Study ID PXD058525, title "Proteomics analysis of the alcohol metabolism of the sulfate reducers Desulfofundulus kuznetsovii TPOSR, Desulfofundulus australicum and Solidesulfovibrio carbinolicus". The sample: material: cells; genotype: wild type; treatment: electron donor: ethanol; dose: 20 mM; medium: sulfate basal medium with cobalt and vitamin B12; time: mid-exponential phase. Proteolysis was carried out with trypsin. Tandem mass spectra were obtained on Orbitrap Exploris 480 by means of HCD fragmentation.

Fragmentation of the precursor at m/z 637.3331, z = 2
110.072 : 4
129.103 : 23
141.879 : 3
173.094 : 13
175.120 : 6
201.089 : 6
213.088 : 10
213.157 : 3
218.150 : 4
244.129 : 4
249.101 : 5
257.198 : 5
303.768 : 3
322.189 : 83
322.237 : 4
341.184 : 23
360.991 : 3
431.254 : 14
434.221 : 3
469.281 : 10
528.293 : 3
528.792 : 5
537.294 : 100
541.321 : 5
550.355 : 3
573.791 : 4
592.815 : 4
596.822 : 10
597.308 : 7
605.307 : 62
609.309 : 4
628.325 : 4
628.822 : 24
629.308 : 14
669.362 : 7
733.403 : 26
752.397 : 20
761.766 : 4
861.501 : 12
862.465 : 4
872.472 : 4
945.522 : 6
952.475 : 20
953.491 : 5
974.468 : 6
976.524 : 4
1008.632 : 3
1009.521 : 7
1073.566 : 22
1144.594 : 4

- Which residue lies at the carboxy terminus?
  Arginine, i.e. R.

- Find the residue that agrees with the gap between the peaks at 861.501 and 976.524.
  The gap amounts to 115.023; the matching residue is aspartate (D) at residue mass 115.027.

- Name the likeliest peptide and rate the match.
  AEPDKKPADFR
Probability: 0.99
Next best: nothing close

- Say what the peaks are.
  173.094 [a2], 175.120 [y1], 201.089 [b2], 213.088 [int. PD], 244.129 [int. DK], 257.198 [int. KK], 322.189 [y2], 341.184 [int. PDK], 431.254 [y7^2+], 469.281 [int. PDKK], 528.293 [y9-H2O^2+], 537.294 [y9^2+], 592.815 [y10-H2O^2+], 605.307 [y5], 628.325 [p-H2O^2+], 628.822 [p-NH3^2+], 669.362 [b6], 733.403 [y6], 861.501 [y7], 952.475 [b9], 976.524 [y8], 1073.566 [y9]

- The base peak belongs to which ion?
  m/z: 537.294 | Ion: y9^2+ | Description: the last 9 residues (PDKKPADFR), charge 2+

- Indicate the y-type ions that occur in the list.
  y1, y2, y5, y6, y7, y8 and y9.

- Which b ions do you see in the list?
  b2, b6 and b9.